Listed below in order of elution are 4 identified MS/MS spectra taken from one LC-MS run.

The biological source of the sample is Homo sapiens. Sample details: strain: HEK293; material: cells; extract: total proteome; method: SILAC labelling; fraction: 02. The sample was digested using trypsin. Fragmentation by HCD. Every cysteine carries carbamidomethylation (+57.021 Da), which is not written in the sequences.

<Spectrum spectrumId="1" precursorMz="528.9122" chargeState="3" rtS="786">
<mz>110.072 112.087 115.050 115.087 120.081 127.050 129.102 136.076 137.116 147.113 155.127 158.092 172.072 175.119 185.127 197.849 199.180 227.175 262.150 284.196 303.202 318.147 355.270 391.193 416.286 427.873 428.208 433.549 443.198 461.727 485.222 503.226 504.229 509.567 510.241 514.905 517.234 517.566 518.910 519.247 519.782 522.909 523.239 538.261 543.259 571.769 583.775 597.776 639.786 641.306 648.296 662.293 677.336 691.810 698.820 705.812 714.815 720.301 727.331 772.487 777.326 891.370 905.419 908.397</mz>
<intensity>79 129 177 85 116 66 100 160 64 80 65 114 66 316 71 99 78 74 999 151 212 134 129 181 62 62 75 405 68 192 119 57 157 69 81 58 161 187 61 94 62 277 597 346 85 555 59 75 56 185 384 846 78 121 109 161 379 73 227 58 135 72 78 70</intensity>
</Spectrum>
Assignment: GGGDRGYGGNRFESR - almost certain
Peak labels: 112.087: imm(R-NH3), 115.050: b2, 120.081: imm(F), 136.076: imm(Y), 158.092: y1-NH3, 172.072: b3, 175.119: y1, 262.150: y2, 391.193: y3, 443.198: b5, 461.727: y8^2, 522.909: p-H2O^3, 523.239: p-NH3^3, 538.261: y4, 543.259: y9^2, 571.769: y10^2, 597.776: b12^2, 641.306: y11-NH3^2, 662.293: b13^2, 677.336: y5-NH3, 698.820: y12-NH3^2, 705.812: b14^2, 720.301: b8, 727.331: y13-NH3^2, 777.326: b9, 891.370: b10, 905.419: y8-NH3

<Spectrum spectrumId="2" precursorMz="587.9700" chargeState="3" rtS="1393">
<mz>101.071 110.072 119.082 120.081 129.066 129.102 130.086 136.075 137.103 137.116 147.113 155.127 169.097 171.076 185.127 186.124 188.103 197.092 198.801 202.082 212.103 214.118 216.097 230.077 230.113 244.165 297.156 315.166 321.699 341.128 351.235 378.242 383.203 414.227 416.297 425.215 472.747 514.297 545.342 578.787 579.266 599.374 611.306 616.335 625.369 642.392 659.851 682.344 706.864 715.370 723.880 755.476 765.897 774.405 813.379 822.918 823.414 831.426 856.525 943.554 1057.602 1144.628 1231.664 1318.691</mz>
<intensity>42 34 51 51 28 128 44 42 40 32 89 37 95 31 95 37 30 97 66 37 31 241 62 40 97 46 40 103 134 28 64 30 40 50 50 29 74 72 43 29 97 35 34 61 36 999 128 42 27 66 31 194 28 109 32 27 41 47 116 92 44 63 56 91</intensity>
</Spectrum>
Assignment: VNTQSSSNSTLPERLK isolated at M+1 - highly likely
Peak labels: 101.071: imm(Q), 129.102: y1-H2O, 130.086: y1-NH3, 147.113: y1, 186.124: a2, 188.103: internal-NT-CO, 197.092: b2-NH3, 202.082: internal-SN, 212.103: internal-TQ-H2O, 214.118: b2, 216.097: internal-NT, 230.113: internal-TQ, 297.156: b3-H2O, 315.166: b3, 321.699: y5^2, 378.242: y6^2, 383.203: internal-PER, 416.297: y3, 425.215: b4-H2O, 545.342: y4, 616.335: y11^2, 625.369: y5-NH3, 642.392: y5, 659.851: y12^2, 715.370: y13-NH3^2, 723.880: y13^2, 755.476: y6, 765.897: y14-NH3^2, 774.405: y14^2, 822.918: y15-NH3^2, 823.414: y15-NH3^2+i, 831.426: y15^2, 856.525: y7, 943.554: y8, 1057.602: y9, 1144.628: y10, 1231.664: y11, 1318.691: y12

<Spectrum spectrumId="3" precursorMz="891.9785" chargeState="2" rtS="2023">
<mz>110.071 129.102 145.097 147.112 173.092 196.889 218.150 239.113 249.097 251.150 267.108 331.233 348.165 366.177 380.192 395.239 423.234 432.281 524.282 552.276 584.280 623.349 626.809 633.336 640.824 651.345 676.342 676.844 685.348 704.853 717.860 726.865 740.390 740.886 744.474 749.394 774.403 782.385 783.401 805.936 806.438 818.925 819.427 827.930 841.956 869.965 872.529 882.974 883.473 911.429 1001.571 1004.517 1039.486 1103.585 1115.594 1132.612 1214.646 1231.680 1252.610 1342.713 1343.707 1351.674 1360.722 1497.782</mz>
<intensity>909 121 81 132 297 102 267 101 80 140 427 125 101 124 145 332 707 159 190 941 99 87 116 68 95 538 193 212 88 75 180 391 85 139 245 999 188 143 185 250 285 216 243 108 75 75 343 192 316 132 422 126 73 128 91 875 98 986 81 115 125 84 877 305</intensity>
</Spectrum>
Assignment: TAIHEVMEQGRVTIAK - almost certain
Peak labels: 110.071: imm(H), 129.102: y1-H2O, 145.097: a2, 147.112: y1, 173.092: b2, 218.150: y2, 239.113: internal-HE-CO, 249.097: internal-HE-H2O, 251.150: internal-IH, 267.108: internal-HE, 331.233: y3, 348.165: internal-HEV-H2O, 366.177: internal-HEV, 380.192: internal-IHE, 395.239: a4, 423.234: b4, 432.281: y4, 524.282: a5, 552.276: b5, 623.349: a6, 626.809: b11^2, 633.336: b6-H2O, 651.345: b6, 676.342: b12^2, 676.844: b12^2+i, 717.860: b13-H2O^2, 726.865: b13^2, 740.390: y13-H2O^2, 740.886: y13-NH3^2, 744.474: y7, 749.394: y13^2, 774.403: b14-H2O^2, 782.385: b7, 783.401: b14^2, 805.936: y14^2, 806.438: y14^2+i, 818.925: b15^2, 819.427: b15^2+i, 872.529: y8, 882.974: p-H2O^2, 883.473: p-NH3^2, 911.429: b8, 1001.571: y9, 1039.486: b9, 1115.594: y10-NH3, 1132.612: y10, 1214.646: y11-NH3, 1231.680: y11, 1252.610: b11, 1342.713: y12-H2O, 1343.707: y12-NH3, 1351.674: b12, 1360.722: y12, 1497.782: y13

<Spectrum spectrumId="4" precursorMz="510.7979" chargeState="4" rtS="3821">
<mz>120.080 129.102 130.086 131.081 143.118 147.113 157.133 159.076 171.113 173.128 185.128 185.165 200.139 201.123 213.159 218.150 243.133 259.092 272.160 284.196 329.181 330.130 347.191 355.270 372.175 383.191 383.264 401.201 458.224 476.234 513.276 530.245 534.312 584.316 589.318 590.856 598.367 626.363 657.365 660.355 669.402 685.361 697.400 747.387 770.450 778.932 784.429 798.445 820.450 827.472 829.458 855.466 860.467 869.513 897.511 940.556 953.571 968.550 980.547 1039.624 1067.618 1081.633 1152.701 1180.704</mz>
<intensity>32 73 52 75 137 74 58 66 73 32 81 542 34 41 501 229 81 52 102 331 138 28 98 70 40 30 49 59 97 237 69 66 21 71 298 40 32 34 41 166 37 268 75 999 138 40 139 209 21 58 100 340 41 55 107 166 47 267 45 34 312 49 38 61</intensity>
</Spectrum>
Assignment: VLAVTAIRENLISALEEAK - almost certain
Peak labels: 129.102: y1-H2O, 130.086: y1-NH3, 131.081: internal-SA-CO, 143.118: internal-AV-CO, 147.113: y1, 157.133: internal-LA-CO, 159.076: internal-SA, 171.113: internal-AV, 185.128: internal-LA, 185.165: a2, 200.139: y2-H2O, 201.123: y2-NH3, 213.159: b2, 218.150: y2, 243.133: internal-LE, 259.092: internal-EE, 272.160: internal-AVT, 284.196: b3, 329.181: y3-H2O, 330.130: internal-EEA, 347.191: y3, 355.270: a4, 372.175: internal-LEE, 383.264: b4, 401.201: internal-SALE, 458.224: y4-H2O, 476.234: y4, 513.276: internal-IREN, 534.312: b10^2, 589.318: y5, 590.856: b11^2, 660.355: y6, 747.387: y7, 778.932: y14^2, 820.450: y15-H2O^2, 829.458: y15^2, 860.467: y8, 953.571: b9, 1039.624: a10, 1067.618: b10, 1152.701: a11, 1180.704: b11